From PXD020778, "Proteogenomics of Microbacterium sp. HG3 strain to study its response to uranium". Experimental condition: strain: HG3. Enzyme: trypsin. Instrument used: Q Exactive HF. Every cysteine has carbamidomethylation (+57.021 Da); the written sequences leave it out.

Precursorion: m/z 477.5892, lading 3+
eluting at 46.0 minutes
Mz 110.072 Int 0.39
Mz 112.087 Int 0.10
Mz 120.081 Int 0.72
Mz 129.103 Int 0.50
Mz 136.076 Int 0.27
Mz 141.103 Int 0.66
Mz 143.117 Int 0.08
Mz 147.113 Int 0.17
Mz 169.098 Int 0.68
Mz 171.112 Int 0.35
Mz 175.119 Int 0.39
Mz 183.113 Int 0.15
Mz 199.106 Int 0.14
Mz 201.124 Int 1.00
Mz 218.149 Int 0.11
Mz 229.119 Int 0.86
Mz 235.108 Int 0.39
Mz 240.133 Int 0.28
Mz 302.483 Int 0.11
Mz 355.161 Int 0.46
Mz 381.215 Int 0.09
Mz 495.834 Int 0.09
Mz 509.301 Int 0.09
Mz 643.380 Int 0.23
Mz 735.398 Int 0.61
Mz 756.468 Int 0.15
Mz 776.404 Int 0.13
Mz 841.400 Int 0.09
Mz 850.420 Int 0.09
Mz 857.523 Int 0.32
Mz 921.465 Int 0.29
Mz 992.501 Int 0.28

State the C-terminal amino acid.
Lysine, written K.

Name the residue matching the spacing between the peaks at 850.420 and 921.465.
Subtraction gives 71.045, which matches the residue mass of alanine (A) (71.037).

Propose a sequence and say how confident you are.
IDLPAADPEKYAK (prob. 0.99)

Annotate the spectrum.
147.113,y1
218.149,y2
381.215,y3
509.301,y4
735.398,y6
850.420,y7
921.465,y8
992.501,y9
229.119,b2
129.103,y1-18
201.124,a2
240.133,int. PAA
355.161,int. PAAD
136.076,imm. Y

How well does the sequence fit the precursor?
The calculated m/z is 477.5890, so the error is +0.3 ppm.

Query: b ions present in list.
b2.